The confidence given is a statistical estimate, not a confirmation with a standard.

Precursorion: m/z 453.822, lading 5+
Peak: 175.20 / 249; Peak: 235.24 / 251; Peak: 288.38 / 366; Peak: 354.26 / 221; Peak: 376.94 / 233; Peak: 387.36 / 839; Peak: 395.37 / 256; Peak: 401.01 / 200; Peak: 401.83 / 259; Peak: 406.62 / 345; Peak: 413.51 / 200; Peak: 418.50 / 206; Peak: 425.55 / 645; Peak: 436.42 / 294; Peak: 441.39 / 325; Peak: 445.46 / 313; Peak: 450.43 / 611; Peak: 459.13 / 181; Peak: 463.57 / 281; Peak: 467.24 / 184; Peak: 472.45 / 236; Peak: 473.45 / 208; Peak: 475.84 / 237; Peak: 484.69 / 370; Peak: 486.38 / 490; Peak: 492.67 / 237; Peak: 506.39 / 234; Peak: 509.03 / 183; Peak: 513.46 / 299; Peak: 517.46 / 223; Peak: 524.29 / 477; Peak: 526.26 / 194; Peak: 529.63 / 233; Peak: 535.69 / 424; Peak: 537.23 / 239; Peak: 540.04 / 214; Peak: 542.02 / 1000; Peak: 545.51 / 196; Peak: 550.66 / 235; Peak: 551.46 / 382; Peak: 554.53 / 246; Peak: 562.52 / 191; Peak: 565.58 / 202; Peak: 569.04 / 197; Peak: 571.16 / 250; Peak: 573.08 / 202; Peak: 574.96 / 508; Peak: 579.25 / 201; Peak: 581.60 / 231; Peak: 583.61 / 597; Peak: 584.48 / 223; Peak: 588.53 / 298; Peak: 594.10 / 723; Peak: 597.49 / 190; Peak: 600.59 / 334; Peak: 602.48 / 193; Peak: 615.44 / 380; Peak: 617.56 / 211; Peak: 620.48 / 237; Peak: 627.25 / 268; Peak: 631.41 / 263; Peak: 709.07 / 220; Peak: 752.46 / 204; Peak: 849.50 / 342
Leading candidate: HTDLGHEC[Carbamidomethyl]ESIHPHEVVLR, very high
Elemental formula: C96H149N31O31S; Calculated mass: 2264.0756 Da; Intensity explained: 41%; Cleavages seen: 14 of 18; From protein: Neuroligin-1 isoform X1 (NLGN1, A0ABM5G3T3); Precursor neutral mass: 2264.074 Da
Interpreted peaks:
175.20: y1
288.38: y2
387.36: y3
486.38: y4
615.44: y5
752.46: y6
376.94: y6²⁺
849.50: y7
550.66: y9²⁺
594.10: y10²⁺
535.69: y13³⁺
600.59: y15³⁺
354.26: b3
467.24: b4
524.29: b5
475.84: b8²⁺
583.61: b10²⁺
709.07: b12²⁺
574.96: b10-H2O²⁺
631.41: b11-H2O²⁺
450.43: p-H2O⁵⁺

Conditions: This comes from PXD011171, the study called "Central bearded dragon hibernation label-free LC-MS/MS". The sample was prepared from Pogona vitticeps. Tissue homogenized in RIPA buffer with protease inhibitors, trypsin digestion, nanoLC C18 60 min gradient, Orbitrap Fusion Lumos positive DDA, HCD with ion-trap MS2, label-free quantification, Mascot search. Proteins were subjected to digestion with trypsin. The instrument used was Orbitrap Fusion Lumos. Fragment m/z values are accurate only to about 0.5.